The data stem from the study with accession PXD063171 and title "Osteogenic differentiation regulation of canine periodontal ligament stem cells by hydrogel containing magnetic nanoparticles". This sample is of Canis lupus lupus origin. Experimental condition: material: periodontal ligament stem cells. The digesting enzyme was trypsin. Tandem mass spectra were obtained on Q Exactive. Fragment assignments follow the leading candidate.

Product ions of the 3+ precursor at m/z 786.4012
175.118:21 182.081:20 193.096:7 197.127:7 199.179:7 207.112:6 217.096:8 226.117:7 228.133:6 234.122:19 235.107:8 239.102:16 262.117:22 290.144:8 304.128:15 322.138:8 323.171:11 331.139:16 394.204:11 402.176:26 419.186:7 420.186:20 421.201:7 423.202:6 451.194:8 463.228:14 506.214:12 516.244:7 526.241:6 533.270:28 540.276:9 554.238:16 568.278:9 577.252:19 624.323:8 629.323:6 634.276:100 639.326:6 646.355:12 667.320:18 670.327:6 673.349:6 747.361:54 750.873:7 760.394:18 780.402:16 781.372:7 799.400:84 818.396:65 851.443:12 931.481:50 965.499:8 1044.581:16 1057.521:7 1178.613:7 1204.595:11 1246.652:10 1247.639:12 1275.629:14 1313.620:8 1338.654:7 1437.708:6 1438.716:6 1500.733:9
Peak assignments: 634.276 -> y6 | 799.400 -> y15 2+ | 818.396 -> y8 | 747.361 -> y7 | 931.481 -> y9 | 533.270 -> b5 | 402.176 -> b4-H2O | 262.117 -> b2 | 175.118 -> y1 | 420.186 -> b4 | 577.252 -> y5 | 234.122 -> a2 | 760.394 -> b7 | 667.320 -> internal PPQAC[Carbamidomethyl]I | 331.139 -> b3-H2O | 780.402 -> precursor-H2O 3+ | 554.238 -> internal PPQAC[Carbamidomethyl] | 1275.629 -> y12 | 646.355 -> b6 | 506.214 -> y4 | 323.171 -> internal PPQ | 1204.595 -> y11 | 394.204 -> internal PPQA | 1500.733 -> y14 | 290.144 -> y2 | 217.096 -> internal FS-H2O | 235.107 -> internal FS | 1313.620 -> b12 | 750.873 -> y14 2+ | 516.244 -> b5-NH3 | 226.117 -> internal PQ | 419.186 -> y3 | 629.323 -> b6-NH3 | 207.112 -> internal FS-CO | 228.133 -> internal IN
Best hit: NFSAIINPPQAC[Carbamidomethyl]ILAIGASEDR, confident
Chemical formula: C102H165N29O33S
Mass error: -1.2 ppm
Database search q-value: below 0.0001
From protein: Acetyltransferase component of pyruvate dehydrogenase complex (DLAT, A0A8C0NAN7)
Protein positions: 575-596
Organism: Canis lupus
Residues the ladder does not order: N1-F2, S3-A4, P9-Q10